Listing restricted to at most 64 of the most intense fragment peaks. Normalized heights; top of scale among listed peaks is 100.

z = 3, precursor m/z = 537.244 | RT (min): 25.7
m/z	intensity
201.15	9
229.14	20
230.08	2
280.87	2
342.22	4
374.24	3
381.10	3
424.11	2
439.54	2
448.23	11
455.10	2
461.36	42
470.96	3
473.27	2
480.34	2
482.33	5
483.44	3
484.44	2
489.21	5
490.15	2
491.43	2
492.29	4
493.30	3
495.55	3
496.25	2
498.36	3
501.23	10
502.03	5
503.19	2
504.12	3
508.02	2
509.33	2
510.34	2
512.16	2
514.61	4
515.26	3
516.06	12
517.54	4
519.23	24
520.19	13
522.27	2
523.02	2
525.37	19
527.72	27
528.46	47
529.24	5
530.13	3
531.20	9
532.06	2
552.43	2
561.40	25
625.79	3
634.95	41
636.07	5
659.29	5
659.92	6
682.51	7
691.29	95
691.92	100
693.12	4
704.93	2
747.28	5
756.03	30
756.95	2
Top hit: VEIM(+15.99)SASEGEHGGYK
Estimated confidence: 99%
Also possible: -
Modifications: oxidation on M4 | Chemical formula: C67H104N18O26S | Calculated mass: 1608.7090 Da | Matched intensity: 39% | Backbone bonds with an ion: 6 of 14 | Source protein: Peptide chain release factor 1 (prfA, P0A7I2)
Fragment assignments: a2 = 201.15 | b2 = 229.14 | b3 = 342.22 | y9(2+) = 482.33 | b4 = 489.21 | b4 iso1 = 490.15 | b10(2+) = 525.37 | parent-H2O(3+) = 531.20 | y5 or y11(2+) = 561.40 | y12(2+) = 634.95 | y13(2+) = 691.29 | y14(2+) = 756.03

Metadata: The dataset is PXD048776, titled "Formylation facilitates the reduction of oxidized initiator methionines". Derived from Escherichia coli. Sample details: method: C18 nanoLC, Orbitrap Fusion Lumos, positive mode, DDA CID. Digestion enzyme: trypsin. Ions fragmented via CID. Fragment masses are of low resolution, good to about 0.5 m/z.